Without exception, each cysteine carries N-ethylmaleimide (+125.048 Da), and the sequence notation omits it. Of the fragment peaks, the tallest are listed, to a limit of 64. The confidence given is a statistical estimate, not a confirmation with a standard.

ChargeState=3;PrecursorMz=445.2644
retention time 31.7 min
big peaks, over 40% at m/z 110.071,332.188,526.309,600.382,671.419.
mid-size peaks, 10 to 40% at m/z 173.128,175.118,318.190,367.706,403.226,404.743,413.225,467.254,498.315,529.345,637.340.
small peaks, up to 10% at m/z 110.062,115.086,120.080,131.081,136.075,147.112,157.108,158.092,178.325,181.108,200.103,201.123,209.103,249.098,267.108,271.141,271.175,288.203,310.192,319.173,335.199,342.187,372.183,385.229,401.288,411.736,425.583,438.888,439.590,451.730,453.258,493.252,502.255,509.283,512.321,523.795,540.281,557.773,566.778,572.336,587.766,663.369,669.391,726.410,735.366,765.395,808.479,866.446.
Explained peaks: 175.118: y1 +R, 288.203: y2 +L, 401.288: y3 +I, 529.345: y4 +Q, 600.382: y5 +A, 671.419: y6 +A, 808.479: y7 +H, 404.743: y7++, 342.187: b3 +RNA, 413.225: b4 +A, 526.309: b5 +L, 663.369: b6 +H, 332.188: b6++, 367.706: b7++ +A, 403.226: b8++ +A, 467.254: b9++ +Q, 523.795: b10++ +I, 157.108: y1-H2O, 158.092: y1-NH3, 271.175: y2-NH3, 512.321: y4-NH3, 509.283: b5-NH3, 385.229: a4, 498.315: a5, 439.590: precursor-NH3+++, 181.108: int(HA-CO), 200.103: int(AQ), 209.103: int(HA), 271.141: int(AAQ), 110.071: immonium H
Proposed peptide: RNAALHAAQILR
Match confidence: 99%
Could also be: none
Modifications: none
Monoisotopic mass: 1332.7739 Da
Precursor error: -1.9 ppm
Share of listed intensity explained: 78%
From protein: Large ribosomal subunit protein uL29m (FGENESH: predicted gene_14.229, A0A0K3CPB7)
Residues: 187-198
Organism: Rhodotorula toruloides
Neutral mass: 1332.771 Da

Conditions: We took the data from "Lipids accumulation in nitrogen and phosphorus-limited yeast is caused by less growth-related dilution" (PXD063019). Species in the dataset: Yarrowia lipolytica and Rhodotorula toruloides. Conditions of this sample: strain: IFO0880; material: cells; method: label-free data-dependent acquisition, Orbitrap Fusion Lumos. Proteolysis was carried out with trypsin. Fragmentation was carried out by HCD.